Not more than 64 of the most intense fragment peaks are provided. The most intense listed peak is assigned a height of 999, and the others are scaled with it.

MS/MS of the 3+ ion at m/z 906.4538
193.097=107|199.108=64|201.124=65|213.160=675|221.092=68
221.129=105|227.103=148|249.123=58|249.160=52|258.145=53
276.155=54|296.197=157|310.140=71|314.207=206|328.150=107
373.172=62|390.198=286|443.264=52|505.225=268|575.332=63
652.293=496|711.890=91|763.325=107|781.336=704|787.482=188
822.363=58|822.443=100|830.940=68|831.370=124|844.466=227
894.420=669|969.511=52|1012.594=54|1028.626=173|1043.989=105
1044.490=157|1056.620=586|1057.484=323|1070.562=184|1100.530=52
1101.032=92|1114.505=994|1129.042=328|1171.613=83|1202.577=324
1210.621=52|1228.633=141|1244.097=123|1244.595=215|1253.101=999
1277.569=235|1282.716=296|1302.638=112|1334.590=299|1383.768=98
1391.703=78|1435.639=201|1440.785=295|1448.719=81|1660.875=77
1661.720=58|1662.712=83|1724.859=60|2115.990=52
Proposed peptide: IVTFGIRPTAPETGYGYIEFDNEK 0.99
Mods: none
Theoretical neutral mass: 2716.3384 Da
Bond coverage: 19 of 23
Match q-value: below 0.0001
Source protein: mannose-1-phosphate guanylyltransferase (manC2, Q0K7P0)
Protein positions: 143-166
Precursor neutral mass: 2716.340 Da
Ions assigned:
193.097=107 "GY-CO internal"|199.108=64 "PT internal"|201.124=65 "VT internal"|213.160=675 "b2"|221.092=68 "GY internal"
221.129=105 "TF-CO internal"|227.103=148 "PE internal"|249.123=58 "TF internal"|249.160=52 "?"|258.145=53 "y2-H2O"
276.155=54 "y2"|296.197=157 "b3-H2O"|310.140=71 "PET-H2O internal"|314.207=206 "b3"|328.150=107 "PET internal"
373.172=62 "y3-NH3"|390.198=286 "y3"|443.264=52 "b4-H2O"|505.225=268 "y4"|575.332=63 "?"
652.293=496 "y5"|711.890=91 "b14-H2O^2+"|763.325=107 "y6-H2O"|781.336=704 "y6"|787.482=188 "b7"
822.363=58 "y14-H2O^2+"|822.443=100 "?"|830.940=68 "b16^2+"|831.370=124 "y14^2+"|844.466=227 "?"
894.420=669 "y7"|969.511=52 "?"|1012.594=54 "?"|1028.626=173 "a10"|1043.989=105 "y18^2+"
1044.490=157 "y18^2+ iso1"|1056.620=586 "b10"|1057.484=323 "y8"|1070.562=184 "?"|1100.530=52 "y19^2+"
1101.032=92 "y19^2+ iso1"|1114.505=994 "y9"|1129.042=328 "y20^2+"|1171.613=83 "?"|1202.577=324 "y21^2+"
1210.621=52 "?"|1228.633=141 "?"|1244.097=123 "y22-H2O^2+"|1244.595=215 "y22-NH3^2+"|1253.101=999 "y22^2+"
1277.569=235 "y10"|1282.716=296 "b12"|1302.638=112 "y23^2+"|1334.590=299 "y11"|1383.768=98 "b13"
1391.703=78 "?"|1435.639=201 "y12"|1440.785=295 "b14"|1448.719=81 "?"|1660.875=77 "b16"
1661.720=58 "y14"|1662.712=83 "y14 iso1"|1724.859=60 "?"|2115.990=52 "?"

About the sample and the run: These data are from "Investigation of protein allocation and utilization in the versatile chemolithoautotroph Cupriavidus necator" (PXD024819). The analysed material came from Cupriavidus necator H16. The sample: strain: H16 (DSM 428); genome: GCA_000009285.2; material: whole cells; setting: chemostat steady state; medium: minimal medium, ammonium limitation (fructose carbon source); dilution rate: 0.20 per hour. The digestion used trypsin. The instrument in this experiment was Q Exactive HF; ions were fragmented by HCD.